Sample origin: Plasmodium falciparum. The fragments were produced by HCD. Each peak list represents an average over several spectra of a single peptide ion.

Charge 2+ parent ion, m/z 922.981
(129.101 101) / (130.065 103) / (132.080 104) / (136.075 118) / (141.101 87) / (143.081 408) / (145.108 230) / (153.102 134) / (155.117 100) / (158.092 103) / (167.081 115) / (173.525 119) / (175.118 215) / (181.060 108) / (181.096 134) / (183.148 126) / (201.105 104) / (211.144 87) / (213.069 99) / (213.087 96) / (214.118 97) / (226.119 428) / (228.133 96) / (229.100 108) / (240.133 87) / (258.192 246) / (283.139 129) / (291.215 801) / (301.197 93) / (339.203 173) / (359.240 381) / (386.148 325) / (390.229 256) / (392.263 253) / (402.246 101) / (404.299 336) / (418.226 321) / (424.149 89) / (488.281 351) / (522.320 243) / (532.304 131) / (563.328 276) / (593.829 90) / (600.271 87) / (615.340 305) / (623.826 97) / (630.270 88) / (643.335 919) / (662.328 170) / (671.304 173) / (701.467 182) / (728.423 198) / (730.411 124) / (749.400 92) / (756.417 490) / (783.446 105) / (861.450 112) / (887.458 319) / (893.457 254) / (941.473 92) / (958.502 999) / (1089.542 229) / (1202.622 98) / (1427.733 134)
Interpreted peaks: 175.12 [y1 +R] | 359.24 [y3 +AL] | 488.28 [y4 +E] | 730.41 [y6 +LE] | 861.45 [y7 +M] | 958.50 [y8 +P] | 1089.54 [y9 +M] | 1202.62 [y10 +L] | 1427.73 [y12 +PQ] | 258.19 [b1 +(+144.10)-L] | 418.23 [b2 +C(+57.02)] | 643.34 [b4 +PQ] | 756.42 [b5 +L] | 887.46 [b6 +M] | 158.09 [y1-17] | 941.47 [y8-17] | 390.23 [a2] | 615.34 [a4] | 728.42 [a5] | 201.11 [int(MP-28)] | 226.12 [int(PQ)] | 229.10 [int(MP)] | 339.20 [int(PQL)] | 386.15 [int(C(+57.02)PQ)] | 600.27 [int(PMLEE)] | 671.30 [int(PMLEEA)] | 145.11 [cleaved tag]
Proposed peptides: {"(+144.10)-LC(+57.02)PQLMPMLEEALR": "high, 99%"}
Calculated monoisotopic mass: 1843.9480 Da